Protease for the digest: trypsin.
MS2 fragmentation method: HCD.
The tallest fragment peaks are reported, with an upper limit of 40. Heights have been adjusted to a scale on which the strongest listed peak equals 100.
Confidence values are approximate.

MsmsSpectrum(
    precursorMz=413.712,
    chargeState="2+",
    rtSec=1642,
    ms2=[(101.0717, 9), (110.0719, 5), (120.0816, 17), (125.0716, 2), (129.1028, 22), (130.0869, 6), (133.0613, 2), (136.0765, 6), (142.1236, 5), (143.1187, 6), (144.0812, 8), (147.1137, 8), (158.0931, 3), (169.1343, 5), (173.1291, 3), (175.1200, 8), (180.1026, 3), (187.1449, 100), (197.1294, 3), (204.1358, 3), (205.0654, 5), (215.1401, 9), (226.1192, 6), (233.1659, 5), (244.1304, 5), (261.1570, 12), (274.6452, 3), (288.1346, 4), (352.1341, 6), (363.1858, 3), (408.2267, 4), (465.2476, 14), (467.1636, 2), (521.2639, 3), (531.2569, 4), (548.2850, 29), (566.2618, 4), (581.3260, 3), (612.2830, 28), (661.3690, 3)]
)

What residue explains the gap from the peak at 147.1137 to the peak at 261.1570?
The observed gap, 114.0433, agrees with the residue mass of asparagine (N), 114.0429.

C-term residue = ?
Lysine, symbol K.

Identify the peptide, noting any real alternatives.
TIM(+15.99)GFNK (prob. 99%)

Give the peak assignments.
120.0816 -> imm(F) | 129.1028 -> y1-H2O | 130.0869 -> y1-NH3 | 147.1137 -> y1 | 187.1449 -> a2 | 197.1294 -> b2-H2O | 205.0654 -> int M(+15.99)G | 215.1401 -> b2 | 244.1304 -> y2-NH3 | 261.1570 -> y2 | 352.1341 -> int M(+15.99)GF | 363.1858 -> y6 2+ | 408.2267 -> y3 | 465.2476 -> y4 | 548.2850 -> y5-CH4SO | 566.2618 -> b5 | 612.2830 -> y5 | 661.3690 -> y6-CH4SO